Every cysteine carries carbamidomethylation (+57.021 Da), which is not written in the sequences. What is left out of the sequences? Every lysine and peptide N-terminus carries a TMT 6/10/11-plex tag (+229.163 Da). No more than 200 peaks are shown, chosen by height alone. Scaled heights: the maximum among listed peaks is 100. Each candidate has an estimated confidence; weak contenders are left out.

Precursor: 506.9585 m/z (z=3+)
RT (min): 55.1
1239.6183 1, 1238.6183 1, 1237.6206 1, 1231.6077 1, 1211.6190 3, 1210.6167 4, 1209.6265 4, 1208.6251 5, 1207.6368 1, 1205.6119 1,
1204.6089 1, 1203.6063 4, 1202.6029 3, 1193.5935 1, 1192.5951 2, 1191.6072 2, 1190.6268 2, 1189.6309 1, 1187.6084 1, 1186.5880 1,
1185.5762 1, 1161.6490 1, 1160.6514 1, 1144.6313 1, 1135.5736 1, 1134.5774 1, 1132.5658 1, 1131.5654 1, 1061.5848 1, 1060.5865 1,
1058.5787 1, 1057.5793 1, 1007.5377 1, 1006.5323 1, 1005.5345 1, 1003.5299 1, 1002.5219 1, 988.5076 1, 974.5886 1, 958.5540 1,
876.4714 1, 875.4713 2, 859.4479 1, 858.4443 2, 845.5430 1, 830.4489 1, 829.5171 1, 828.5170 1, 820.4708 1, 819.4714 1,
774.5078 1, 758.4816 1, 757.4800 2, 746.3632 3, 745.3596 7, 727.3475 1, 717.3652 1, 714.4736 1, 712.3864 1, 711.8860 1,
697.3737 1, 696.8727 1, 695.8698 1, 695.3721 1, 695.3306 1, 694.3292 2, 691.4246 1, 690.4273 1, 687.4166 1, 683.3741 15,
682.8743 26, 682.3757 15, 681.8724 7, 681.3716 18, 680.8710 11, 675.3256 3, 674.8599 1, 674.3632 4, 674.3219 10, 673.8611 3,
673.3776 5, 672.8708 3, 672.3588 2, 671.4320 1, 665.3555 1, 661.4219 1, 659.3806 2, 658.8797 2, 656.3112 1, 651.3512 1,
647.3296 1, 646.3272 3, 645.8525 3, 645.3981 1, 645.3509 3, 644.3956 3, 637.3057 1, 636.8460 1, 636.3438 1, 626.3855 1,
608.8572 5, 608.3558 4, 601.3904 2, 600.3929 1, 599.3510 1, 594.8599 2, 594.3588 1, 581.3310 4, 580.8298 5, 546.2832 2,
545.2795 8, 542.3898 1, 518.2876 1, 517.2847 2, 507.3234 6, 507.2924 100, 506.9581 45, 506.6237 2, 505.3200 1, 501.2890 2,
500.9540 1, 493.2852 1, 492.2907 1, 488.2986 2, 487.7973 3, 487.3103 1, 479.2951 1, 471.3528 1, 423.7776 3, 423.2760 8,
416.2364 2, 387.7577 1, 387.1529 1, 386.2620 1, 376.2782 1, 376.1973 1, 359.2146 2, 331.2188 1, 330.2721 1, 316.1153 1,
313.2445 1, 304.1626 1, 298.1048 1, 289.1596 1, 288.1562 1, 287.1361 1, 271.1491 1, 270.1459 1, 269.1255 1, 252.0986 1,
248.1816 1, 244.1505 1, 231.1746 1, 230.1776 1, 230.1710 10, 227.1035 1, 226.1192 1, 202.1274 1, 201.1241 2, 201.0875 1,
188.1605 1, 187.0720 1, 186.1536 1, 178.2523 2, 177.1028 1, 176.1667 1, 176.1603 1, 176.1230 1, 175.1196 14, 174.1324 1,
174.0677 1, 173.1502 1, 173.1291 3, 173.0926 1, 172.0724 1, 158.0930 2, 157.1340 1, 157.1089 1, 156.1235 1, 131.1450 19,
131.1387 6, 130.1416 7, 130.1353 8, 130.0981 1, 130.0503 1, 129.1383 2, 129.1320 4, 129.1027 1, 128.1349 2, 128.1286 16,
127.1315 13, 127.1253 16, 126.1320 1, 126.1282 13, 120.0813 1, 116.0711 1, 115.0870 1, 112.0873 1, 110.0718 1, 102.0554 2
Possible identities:
* EGEEALKER	0.99
Modifications: only the fixed ones; Share of listed intensity explained: 47%; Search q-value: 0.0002; Protein: nitrite reductase (cytochrome; ammonia-forming) (Dhaf_4234, B8FUH1); Taxon: Desulfitobacterium hafniense; Neutral mass: 1517.854 Da; Order taken from the database: none
Peaks accounted for:
- precursor^3, 506.9581
- reporter, 131.1450
- reporter, 128.1286
- reporter, 127.1253
- y1, 175.1196
- reporter, 126.1282
- reporter, 127.1315
- b4, 674.3219
- tag ion, 230.1710
- reporter, 130.1353
- b3, 545.2795
- y5^2, 423.2760
- b5, 745.3596
- reporter, 130.1416
- reporter, 131.1387
- y8^2, 580.8298
- b7^2 M+1, 608.8572
- y8^2 M+1, 581.3310
- reporter, 129.1320
- b7^2, 608.3558
- y3-17, 644.3956
- y6^2, 487.7973
- b4 M+1, 675.3256
- b8^2, 672.8708
- b5 M+1, 746.3632
- y5^2 M+1, 423.7776
- a4, 646.3272
- b1, 359.2146
- imm(E), 102.0554
- reporter, 128.1349
- reporter, 129.1383
- y6^2 M+1, 488.2986
- b6, 858.4443
- b3 M+1, 546.2832
- y4-17, 757.4800
- a3, 517.2847
- y1-17, 158.0930
- b2, 416.2364
- y3^2, 331.2188
- a5, 717.3652
- y8 M+1, 1161.6490
- y3-17 M+1, 645.3981
- y2, 304.1626
- y8, 1160.6514
- b6 M+1, 859.4479
- y5, 845.5430
- imm(R-17), 112.0873
- y5-17, 828.5170
- y2-17, 287.1361
- internal EALK, 671.4320
- b5-18, 727.3475
- y3, 661.4219
- tag ion M+1, 231.1746
- y1 M+1, 176.1230
- internal GEEA, 387.1529
- a4 M+1, 647.3296
- internal ALK, 542.3898
- internal LKE, 600.3929
- a3 M+1, 518.2876
- y6, 974.5886
- y4-17 M+1, 758.4816
- y4, 774.5078
- a6, 830.4489
- y1-18, 157.1089
- y4^2, 387.7577
- b7-18^2, 599.3510
- precursor-18^3, 500.9540
- internal GEE, 316.1153
- y5-17 M+1, 829.5171
- reporter, 126.1320
- b4-18, 656.3112
- internal GEE-18, 298.1048

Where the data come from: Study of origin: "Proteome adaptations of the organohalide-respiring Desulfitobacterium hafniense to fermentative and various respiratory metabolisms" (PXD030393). Species: Desulfitobacterium hafniense DCB-2. Sample details: strain: DCB-2; material: cells; extract: OFF-Gel peptide fraction; fraction: 02. Protein digestion was performed with trypsin. Acquisition: HCD on Orbitrap Fusion Lumos.